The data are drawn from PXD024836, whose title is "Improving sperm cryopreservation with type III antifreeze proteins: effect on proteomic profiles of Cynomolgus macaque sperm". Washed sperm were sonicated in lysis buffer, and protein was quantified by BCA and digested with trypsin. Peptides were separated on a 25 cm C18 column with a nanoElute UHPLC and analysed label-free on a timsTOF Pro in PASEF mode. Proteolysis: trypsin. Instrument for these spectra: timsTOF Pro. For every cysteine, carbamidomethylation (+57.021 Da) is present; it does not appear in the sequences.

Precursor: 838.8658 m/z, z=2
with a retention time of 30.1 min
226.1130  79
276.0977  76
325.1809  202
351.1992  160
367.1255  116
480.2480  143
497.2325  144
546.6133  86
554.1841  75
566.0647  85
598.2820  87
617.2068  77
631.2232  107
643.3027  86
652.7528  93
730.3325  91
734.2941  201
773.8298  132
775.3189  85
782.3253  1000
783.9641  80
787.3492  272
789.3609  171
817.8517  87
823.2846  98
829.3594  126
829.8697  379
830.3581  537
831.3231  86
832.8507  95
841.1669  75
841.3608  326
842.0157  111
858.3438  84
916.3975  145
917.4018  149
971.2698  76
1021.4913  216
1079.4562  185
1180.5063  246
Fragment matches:
- 325.1809: b3
- 351.1992: y3
- 497.2325: b5
- 598.2820: b6
- 643.3027: y5
- 730.3325: y6
- 782.3253: y14^2
- 787.3492: y7
- 829.8697: precursor-H2O^2
- 830.3581: precursor-NH3^2
- 916.3975: y8
- 917.4018: y8 iso1
- 1079.4562: y9
- 1180.5063: y10
Top candidate: LPNGDTYEGSYEFGK, probability 99%
PTMs: none | Molecular formula: C75H105N17O27 | Monoisotopic mass: 1675.7366 Da | Precursor mass error: -11.6 ppm | Bond coverage: 9 of 14 | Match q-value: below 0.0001 | Measured neutral mass: 1675.717 Da | Residues the ladder does not order: P2-N3, G4-D5, Y11-E12, F13-K15